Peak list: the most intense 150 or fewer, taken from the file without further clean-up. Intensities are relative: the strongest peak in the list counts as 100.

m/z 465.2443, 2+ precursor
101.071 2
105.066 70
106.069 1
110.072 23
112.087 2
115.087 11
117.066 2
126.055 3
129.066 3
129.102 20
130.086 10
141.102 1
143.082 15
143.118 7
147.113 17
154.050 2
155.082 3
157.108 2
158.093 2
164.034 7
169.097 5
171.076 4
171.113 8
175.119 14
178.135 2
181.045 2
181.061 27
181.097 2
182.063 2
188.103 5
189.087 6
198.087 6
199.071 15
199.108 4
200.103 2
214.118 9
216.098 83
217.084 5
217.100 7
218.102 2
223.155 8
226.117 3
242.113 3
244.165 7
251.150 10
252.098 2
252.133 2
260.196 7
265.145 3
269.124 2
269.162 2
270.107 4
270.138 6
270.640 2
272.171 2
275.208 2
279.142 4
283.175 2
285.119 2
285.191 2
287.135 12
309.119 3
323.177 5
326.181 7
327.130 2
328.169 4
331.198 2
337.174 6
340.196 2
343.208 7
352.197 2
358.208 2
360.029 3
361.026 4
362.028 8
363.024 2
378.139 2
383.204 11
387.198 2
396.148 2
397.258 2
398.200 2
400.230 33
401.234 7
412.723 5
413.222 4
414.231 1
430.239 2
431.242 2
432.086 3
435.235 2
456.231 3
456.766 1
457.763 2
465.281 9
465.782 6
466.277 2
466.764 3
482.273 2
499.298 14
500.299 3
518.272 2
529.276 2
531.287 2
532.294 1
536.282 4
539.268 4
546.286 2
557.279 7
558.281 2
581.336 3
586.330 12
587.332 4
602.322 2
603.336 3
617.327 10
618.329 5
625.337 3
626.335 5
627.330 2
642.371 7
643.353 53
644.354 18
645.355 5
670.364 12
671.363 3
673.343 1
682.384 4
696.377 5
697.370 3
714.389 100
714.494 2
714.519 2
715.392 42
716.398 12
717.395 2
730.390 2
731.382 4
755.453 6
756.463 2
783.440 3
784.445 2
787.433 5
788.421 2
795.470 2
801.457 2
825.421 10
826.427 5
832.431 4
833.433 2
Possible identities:
1. SQAGSVGPAR [confident]
Mods: none | Monoisotopic mass: 928.4726 Da | Precursor error: +1.5 ppm | Source protein: Uncharacterized protein (CHLRE_15g637050v5, A8JEB9) | Protein positions: 65-74 | Species: Chlamydomonas reinhardtii | Measured neutral mass: 928.474 Da | Order taken from the database: S1-Q2, P8-A9
Explained peaks: immonium Q 101.071 | immonium R-NH3 112.087 | internal AG 129.066 | internal PA-CO 141.102 | internal GP 155.082 | y1-H2O 157.108 | y1-NH3 158.093 | internal PA 169.097 | y1 175.119 | a2 188.103 | b2-H2O 198.087 | b2-NH3 199.071 | internal QA 200.103 | b2 216.098 | b2 13C 217.100 | b2 13C2 218.102 | internal GPA 226.117 | b3-H2O 269.124 | b3-NH3 270.107 | b3 287.135 | y3-NH3 326.181 | b4-NH3 327.130 | y3 343.208 | y4-NH3 383.204 | y4 400.230 | y4 13C 401.234 | y9-H2O 2+ 412.723 | y9-H2O 2+ 13C 413.222 | y5-NH3 482.273 | y5 499.298 | y5 13C 500.299 | y6 586.330 | y6 13C 587.332 | y7-H2O 625.337 | y7 643.353 | y7 13C 644.354 | y7 13C2 645.355 | y8-H2O 696.377 | y8 714.389 | y8 13C 715.392 | y8 13C2 716.398 | y9-NH3 825.421 | y9-NH3 13C 826.427

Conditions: Taxon: Chlamydomonas reinhardtii. Digestion protease: trypsin. Fragmentation by HCD; spectra measured on Q Exactive HF.